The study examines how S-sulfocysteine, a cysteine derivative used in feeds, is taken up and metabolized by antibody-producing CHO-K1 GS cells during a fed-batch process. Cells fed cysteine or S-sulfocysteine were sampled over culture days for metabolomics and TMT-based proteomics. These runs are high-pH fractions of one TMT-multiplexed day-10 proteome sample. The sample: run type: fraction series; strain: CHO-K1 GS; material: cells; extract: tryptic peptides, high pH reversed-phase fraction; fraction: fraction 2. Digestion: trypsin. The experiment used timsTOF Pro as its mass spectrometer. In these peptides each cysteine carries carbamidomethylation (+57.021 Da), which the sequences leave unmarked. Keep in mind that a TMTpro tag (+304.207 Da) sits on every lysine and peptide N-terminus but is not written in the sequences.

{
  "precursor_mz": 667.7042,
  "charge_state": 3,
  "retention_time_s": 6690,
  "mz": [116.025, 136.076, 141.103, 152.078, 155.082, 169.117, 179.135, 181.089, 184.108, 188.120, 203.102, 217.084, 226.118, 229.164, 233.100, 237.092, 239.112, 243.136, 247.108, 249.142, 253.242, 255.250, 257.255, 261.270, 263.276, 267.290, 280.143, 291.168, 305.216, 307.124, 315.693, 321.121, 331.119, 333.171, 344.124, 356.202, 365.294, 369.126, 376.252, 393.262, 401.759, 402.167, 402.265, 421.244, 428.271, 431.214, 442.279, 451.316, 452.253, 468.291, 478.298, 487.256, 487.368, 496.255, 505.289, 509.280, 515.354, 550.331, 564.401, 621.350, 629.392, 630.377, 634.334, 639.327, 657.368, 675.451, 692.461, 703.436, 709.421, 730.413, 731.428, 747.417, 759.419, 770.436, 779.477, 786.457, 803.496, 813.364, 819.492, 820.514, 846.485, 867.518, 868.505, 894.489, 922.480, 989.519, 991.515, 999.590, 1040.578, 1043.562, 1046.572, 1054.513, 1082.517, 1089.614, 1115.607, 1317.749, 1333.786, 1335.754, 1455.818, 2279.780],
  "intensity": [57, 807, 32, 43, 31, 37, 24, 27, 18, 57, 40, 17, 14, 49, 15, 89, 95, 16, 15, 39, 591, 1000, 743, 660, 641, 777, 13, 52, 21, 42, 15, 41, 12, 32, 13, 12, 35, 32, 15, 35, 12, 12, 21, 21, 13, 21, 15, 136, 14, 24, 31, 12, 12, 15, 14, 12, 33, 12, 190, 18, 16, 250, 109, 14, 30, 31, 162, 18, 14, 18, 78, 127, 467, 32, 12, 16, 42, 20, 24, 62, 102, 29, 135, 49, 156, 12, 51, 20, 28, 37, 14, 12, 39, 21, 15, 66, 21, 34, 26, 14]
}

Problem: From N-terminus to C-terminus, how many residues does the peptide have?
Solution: Length: 11 residues.

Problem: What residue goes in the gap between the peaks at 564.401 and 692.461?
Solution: A residue mass of 128.059, that of glutamine (Q), matches the observed gap of 128.060.

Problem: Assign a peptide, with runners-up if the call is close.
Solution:
#1 PIDEYCVQQLK: 99%

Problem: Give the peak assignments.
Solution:
* 451.316 = y1
* 564.401 = y2
* 692.461 = y3
* 820.514 = y4
* 496.255 = y9(3+)
* 402.265 = b1
* 515.354 = b2
* 630.377 = b3
* 759.419 = b4
* 922.480 = b5
* 1082.517 = b6
* 803.496 = y4-NH3
* 731.428 = a4
* 894.489 = a5
* 1054.513 = a6
* 136.076 = Imm-Y
* 305.216 = cleaved tag